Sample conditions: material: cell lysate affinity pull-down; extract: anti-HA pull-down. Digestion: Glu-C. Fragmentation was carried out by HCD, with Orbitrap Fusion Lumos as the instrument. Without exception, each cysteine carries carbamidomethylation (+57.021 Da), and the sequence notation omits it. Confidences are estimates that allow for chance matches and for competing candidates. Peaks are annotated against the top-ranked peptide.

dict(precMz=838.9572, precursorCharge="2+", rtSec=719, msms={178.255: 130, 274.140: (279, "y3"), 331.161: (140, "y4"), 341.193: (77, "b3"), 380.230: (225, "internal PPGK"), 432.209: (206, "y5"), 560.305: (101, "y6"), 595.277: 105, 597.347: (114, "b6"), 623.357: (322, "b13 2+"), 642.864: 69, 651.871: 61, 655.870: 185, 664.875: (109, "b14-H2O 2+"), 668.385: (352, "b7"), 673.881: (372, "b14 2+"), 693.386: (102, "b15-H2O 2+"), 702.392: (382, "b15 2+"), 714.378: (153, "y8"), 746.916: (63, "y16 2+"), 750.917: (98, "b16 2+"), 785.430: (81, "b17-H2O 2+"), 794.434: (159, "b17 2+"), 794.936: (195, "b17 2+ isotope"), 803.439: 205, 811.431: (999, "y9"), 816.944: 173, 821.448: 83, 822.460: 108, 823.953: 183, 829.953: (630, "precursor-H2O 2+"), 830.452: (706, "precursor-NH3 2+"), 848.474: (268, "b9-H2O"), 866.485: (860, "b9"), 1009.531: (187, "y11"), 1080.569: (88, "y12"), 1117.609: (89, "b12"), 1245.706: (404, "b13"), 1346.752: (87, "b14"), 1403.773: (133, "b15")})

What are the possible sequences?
{"SPRKGAAPTPPGKTGPSA": "99%"}